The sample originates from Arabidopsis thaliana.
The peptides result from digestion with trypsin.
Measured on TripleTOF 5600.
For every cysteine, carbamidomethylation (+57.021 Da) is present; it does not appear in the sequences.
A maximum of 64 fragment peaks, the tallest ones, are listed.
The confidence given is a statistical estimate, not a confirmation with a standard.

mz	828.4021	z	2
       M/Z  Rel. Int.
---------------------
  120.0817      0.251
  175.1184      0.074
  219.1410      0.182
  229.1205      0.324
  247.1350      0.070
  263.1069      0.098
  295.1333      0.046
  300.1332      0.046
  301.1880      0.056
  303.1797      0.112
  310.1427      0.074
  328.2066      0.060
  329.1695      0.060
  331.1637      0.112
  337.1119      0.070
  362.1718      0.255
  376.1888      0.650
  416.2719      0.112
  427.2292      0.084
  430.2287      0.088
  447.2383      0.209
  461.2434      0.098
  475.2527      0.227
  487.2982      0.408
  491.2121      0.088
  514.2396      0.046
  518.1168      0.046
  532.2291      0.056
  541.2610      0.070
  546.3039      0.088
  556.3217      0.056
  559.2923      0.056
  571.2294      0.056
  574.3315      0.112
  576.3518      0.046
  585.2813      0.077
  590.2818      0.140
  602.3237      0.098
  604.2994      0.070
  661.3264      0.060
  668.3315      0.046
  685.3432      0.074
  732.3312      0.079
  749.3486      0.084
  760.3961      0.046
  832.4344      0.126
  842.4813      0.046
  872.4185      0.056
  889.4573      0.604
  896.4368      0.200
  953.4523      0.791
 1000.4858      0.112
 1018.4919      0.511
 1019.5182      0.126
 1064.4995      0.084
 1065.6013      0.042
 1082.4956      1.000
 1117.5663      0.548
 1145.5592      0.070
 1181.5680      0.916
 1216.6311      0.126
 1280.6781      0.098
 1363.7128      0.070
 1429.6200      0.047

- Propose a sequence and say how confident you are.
  IDFVVEGFM(ox)DALQR, high, 99%

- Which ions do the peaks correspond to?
  1082.4956 = y9, 1181.5680 = y10, 953.4523 = y8, 376.1888 = b3, 889.4573 = b8-18, 1117.5663 = y10-64, 1018.4919 = y9-64, 487.2982 = y4, 229.1205 = b2, 362.1718 = internal DFV, 120.0817 = immonium F, 475.2527 = b4, 896.4368 = y7, 1216.6311 = y11-64, 832.4344 = y7-64, 303.1797 = y2, 574.3315 = b5, 461.2434 = internal DFVV, 602.3237 = y5, 749.3486 = y6, 1064.4995 = y9-18, 732.3312 = y6-17, 175.1184 = y1, 685.3432 = b6-18, 1363.7128 = y12-64, 556.3217 = b5-18, 760.3961 = b7

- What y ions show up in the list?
  y1, y2, y4, y5, y6, y7, y8, y9 and y10.